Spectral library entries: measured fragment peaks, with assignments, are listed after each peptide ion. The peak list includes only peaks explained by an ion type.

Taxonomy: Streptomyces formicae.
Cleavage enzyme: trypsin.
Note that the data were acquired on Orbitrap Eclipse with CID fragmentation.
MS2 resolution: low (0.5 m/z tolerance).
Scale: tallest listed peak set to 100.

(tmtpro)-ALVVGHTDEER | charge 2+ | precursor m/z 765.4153
1. '304.1','27' y2
2. '376.2','43' b1
3. '433.2','50' y3
4. '461.3','6' a2
5. '489.3','47' b2
6. '548.2','8' y4
7. '588.4','78' b3
8. '613.8','7' b9 2+
9. '649.3','14' y5
10. '669.4','8' b4-H2O
11. '687.5','52' b4
12. '726.4','13' b5-H2O
13. '756.4','100' parent-H2O 2+
14. '786.4','18' y6
15. '843.4','63' y7
16. '881.6','19' b6
17. '942.4','73' y8
18. '943.4','11' y8 isotope
19. '982.5','6' b7
20. '1041.5','53' y9
21. '1042.4','12' y9 isotope
22. '1097.6','92' b8
23. '1098.5','6' b8 isotope
24. '1154.6','79' y10
25. '1155.4','9' y10 isotope
26. '1226.6','56' b9
27. '1355.7','45' b10
28. '1356.7','13' b10 isotope
Reliability: very strong

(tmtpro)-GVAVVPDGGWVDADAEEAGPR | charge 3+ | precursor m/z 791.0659
1. '329.2','9' y3
2. '532.5','9' b3
3. '621.8','9' b10 2+
4. '631.4','24' b4
5. '658.2','16' y6 or y12 2+
6. '671.8','10' b11 2+
7. '729.3','10' y7
8. '730.5','100' b5
9. '731.6','15' b5 isotope
10. '764.6','12' b13 2+
11. '773.3','11' y15 2+
12. '821.3','41' y16 2+
13. '844.5','9' y8
14. '857.3','13' b15 2+
15. '871.2','7' y17 2+
16. '915.4','13' y9
17. '921.8','9' b16 2+
18. '1022.0','18' b18 2+
19. '1030.3','28' y10
20. '1031.2','7' y10 isotope
21. '1050.5','16' b19 2+
22. '1056.6','7' b9
23. '1129.5','15' y11
24. '1242.5','14' b10
Reliability: very strong

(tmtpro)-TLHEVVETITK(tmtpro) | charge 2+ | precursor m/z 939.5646
1. '406.3','23' b1
2. '451.3','54' y1
3. '519.3','27' b2
4. '552.4','100' y2
5. '628.4','19' a3
6. '656.4','30' b3
7. '665.5','42' y3
8. '757.4','12' a4
9. '766.5','68' y4
10. '785.5','80' b4
11. '866.5','16' b5-H2O
12. '877.5','12' y5-H2O
13. '884.6','91' b5
14. '895.5','94' y5
15. '896.6','15' y5 isotope
16. '930.5','54' parent-H2O 2+
17. '983.6','76' b6
18. '984.5','11' b6 isotope
19. '994.6','85' y6
20. '1093.7','74' y7
21. '1112.7','72' b7
22. '1213.7','40' b8
23. '1222.7','57' y8
24. '1326.7','35' b9
25. '1359.7','77' y9
26. '1360.8','15' y9 isotope
27. '1409.7','21' b10-H2O
28. '1427.8','36' b10
29. '1472.8','37' y10
Reliability: very strong